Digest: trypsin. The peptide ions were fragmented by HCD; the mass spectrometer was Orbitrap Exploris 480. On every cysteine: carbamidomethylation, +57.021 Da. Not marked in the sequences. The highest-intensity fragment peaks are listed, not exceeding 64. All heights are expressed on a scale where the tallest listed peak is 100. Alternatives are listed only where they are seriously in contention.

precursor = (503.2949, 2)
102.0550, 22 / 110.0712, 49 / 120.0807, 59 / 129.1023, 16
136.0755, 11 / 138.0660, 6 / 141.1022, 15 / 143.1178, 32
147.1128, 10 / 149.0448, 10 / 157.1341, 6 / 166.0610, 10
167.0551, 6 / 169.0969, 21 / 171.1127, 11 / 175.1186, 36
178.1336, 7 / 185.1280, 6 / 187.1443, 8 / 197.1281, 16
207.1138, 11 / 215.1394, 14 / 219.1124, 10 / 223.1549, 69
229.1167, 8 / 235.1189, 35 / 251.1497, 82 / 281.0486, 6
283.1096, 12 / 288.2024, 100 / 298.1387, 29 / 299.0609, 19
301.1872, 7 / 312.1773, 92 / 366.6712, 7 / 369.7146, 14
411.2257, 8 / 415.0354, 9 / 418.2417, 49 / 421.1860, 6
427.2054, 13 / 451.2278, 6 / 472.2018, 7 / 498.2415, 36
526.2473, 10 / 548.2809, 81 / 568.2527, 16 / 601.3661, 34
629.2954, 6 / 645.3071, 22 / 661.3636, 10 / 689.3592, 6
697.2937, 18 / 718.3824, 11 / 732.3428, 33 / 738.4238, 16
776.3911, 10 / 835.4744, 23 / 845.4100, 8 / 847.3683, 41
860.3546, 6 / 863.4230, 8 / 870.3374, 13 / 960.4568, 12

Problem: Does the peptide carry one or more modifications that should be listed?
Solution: Nope.

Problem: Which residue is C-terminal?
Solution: Arginine, written R.

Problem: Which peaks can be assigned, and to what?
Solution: 288.2024: y2 | 418.2417: y7++ | 110.0712: Imm-H | 175.1186: y1 | 601.3661: y5 | 143.1178: a2 | 835.4744: y7 | 738.4238: y6 | 369.7146: y6++ | 171.1127: b2 | 718.3824: b7 | 301.1872: y5++ | 451.2278: internal-HVVD

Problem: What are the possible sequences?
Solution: GLPHVVDIR 98%
Looks chimeric with: HLPAEIDSFADHR [z=3] - 251.1497: b2 | 312.1773: y2 | 427.2054: y3 | 498.2415: y4 | 548.2809: b5 | 645.3071: y5 | 661.3636: b6 | 732.3428: y6 | 776.3911: b7 | 847.3683: y7 | 863.4230: b8 | 960.4568: y8